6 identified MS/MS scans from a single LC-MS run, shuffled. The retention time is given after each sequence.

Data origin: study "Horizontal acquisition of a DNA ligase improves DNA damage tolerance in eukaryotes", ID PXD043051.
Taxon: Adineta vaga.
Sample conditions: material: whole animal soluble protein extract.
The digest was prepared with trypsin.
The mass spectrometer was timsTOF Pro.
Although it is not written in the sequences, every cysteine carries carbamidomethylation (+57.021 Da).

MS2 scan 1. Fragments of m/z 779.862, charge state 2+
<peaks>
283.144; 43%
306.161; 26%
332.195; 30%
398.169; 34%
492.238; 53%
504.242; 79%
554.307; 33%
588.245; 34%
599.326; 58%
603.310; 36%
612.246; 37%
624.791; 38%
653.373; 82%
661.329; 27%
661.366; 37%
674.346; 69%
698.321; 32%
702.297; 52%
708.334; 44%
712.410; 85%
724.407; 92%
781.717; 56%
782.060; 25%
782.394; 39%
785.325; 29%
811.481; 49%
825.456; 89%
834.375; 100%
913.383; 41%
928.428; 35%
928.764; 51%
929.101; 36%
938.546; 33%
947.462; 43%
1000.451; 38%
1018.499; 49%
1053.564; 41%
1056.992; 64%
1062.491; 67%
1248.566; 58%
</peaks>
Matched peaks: 283.144 a2, 332.195 y3, 504.242 y5, 603.310 y6, 612.246 b4, 624.791 y11 2+, 674.346 y7, 698.321 y12 2+, 834.375 y8, 947.462 y9, 1062.491 y10, 1248.566 y11
Candidate: YFWDLCAVGDANK (0.90)
Recorded at 73.2 min

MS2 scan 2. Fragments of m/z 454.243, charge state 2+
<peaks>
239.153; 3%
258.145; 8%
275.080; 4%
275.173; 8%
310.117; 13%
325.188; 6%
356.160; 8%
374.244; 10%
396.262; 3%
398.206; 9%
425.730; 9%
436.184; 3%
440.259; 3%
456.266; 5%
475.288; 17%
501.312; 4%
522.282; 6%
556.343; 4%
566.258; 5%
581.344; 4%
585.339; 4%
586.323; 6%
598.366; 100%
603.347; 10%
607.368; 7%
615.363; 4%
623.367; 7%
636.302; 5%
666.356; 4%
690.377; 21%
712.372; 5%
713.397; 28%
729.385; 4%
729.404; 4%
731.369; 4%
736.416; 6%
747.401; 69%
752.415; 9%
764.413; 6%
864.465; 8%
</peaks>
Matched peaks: 310.117 b3, 325.188 int. PQV, 425.730 y7 2+, 501.312 y4, 581.344 y5-NH3, 598.366 y5, 713.397 y6
Candidate: GHDPQVVR (0.98)
Recorded at 2.8 min

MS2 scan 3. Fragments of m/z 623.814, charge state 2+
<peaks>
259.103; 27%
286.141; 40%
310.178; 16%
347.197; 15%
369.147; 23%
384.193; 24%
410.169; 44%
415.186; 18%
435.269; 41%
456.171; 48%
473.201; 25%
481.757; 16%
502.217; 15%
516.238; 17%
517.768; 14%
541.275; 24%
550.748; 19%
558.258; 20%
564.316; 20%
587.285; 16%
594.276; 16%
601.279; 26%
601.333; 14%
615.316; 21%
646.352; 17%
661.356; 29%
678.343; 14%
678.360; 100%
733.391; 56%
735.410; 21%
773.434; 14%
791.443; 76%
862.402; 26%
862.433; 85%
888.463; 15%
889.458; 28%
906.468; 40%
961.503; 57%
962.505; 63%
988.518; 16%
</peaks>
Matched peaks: 286.141 b3, 347.197 y3, 601.279 b6, 646.352 y5, 733.391 y6, 862.433 y7, 961.503 y8, 962.505 y8 isotope
Candidate: ADVVESWIAEK (0.90)
Recorded at 54.9 min

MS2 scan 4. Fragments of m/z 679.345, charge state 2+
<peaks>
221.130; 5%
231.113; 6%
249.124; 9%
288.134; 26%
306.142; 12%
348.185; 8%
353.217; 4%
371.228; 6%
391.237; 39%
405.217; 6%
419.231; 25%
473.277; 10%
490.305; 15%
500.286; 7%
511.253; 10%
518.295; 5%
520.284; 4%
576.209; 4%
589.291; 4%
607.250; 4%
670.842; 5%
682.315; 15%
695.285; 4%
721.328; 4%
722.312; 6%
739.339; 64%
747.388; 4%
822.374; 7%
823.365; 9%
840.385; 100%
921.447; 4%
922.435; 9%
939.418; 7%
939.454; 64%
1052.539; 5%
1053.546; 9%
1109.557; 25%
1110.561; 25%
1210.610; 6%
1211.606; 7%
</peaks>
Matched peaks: 221.130 a2, 231.113 b2-H2O, 249.124 b2, 288.134 b3-H2O, 306.142 b3, 348.185 y3, 371.228 int. TGLV, 391.237 a4, 419.231 b4, 490.305 a5, 500.286 b5-H2O, 511.253 y4, 518.295 b5, 682.315 y6, 721.328 y7-H2O, 722.312 y7-NH3, 739.339 y7, 822.374 y8-H2O, 823.365 y8-NH3, 840.385 y8, 921.447 y9-H2O, 922.435 y9-NH3, 939.454 y9, 1052.539 y10, 1109.557 y11, 1110.561 y11 isotope, 1210.610 y12, 1211.606 y12 isotope
Candidate: FTGLVTGGNYNSK (0.99)
Recorded at 34.1 min

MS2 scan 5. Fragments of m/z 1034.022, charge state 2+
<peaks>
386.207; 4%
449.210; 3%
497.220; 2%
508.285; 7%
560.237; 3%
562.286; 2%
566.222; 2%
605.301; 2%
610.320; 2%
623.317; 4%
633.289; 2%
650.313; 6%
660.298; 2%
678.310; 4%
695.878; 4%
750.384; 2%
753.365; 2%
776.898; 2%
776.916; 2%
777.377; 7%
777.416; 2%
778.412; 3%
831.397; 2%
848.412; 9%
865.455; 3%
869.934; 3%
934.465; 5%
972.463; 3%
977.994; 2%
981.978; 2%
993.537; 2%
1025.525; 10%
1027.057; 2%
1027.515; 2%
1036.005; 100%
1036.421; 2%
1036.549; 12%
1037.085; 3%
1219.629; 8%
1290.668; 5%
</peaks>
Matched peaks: 386.207 b4, 508.285 y4, 605.301 y5-H2O, 610.320 y10 2+, 623.317 y5, 650.313 a6, 660.298 b6-H2O, 678.310 b6, 776.898 y13 2+, 777.377 b7, 831.397 b8-NH3, 848.412 b8, 869.934 y15 2+, 993.537 y8, 1219.629 y10, 1290.668 y11
Candidate: LSQGEYVAPEKIEDVYAR (0.99)
Recorded at 50.3 min

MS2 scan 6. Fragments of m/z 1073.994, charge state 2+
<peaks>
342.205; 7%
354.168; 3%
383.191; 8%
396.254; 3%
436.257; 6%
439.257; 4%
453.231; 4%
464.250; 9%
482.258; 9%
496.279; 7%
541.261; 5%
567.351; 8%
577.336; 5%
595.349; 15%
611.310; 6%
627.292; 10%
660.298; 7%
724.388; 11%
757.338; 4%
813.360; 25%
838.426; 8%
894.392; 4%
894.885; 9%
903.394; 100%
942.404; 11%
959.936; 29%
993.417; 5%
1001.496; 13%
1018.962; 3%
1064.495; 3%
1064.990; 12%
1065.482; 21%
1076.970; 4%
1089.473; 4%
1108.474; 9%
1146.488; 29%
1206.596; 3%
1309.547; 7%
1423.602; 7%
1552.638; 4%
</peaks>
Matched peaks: 342.205 b3, 383.191 int. DLPG, 439.257 b4, 453.231 y3, 496.279 b5, 567.351 a6, 577.336 b6-H2O, 595.349 b6, 627.292 y5, 660.298 int. PGVENY, 724.388 b7, 813.360 y7, 838.426 b8, 894.392 y16-H2O 2+, 894.885 y16-NH3 2+, 903.394 y16 2+, 942.404 y8, 959.936 y17 2+, 1001.496 b9, 1064.990 p-H2O 2+, 1065.482 p-NH3 2+, 1089.473 y9, 1146.488 y10, 1309.547 y11, 1423.602 y12, 1552.638 y13
Candidate: IDLPGVENYGFEGESSFMR (0.99)
Recorded at 81.7 min